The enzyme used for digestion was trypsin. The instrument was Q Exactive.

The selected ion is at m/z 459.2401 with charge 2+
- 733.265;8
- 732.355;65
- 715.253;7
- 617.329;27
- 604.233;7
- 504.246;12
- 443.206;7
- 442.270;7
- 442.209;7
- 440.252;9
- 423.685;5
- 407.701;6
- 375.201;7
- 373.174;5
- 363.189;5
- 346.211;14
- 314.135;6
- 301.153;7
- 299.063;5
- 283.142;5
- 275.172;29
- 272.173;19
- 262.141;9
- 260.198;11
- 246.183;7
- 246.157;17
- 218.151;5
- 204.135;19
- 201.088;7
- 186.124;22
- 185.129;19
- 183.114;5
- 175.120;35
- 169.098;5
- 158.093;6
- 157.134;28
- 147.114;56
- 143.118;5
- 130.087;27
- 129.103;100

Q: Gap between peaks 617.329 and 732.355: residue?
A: The gap amounts to 115.026; the matching residue is aspartate (D) at residue mass 115.027.

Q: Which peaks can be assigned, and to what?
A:
  732.355 y6+
  175.120 y1+
  617.329 y5+
  186.124 b2+
  246.157 y2+
  504.246 y4+
  301.153 b3+
  375.201 y3+
  158.093 y1-NH3+
  169.098 b2-NH3+
  283.142 b3-H2O+

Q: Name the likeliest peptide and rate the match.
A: GKDLEEAR 0.99

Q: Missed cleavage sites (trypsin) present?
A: Missed cleavages: 1; C-terminal to K2.

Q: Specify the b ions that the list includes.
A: b2 and b3.

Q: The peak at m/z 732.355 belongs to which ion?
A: The signal at m/z 732.355 corresponds to y6+, namely the last 6 residues (DLEEAR), charge 1+.

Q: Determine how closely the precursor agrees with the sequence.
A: The expected m/z is 459.2380, making the error +4.6 ppm.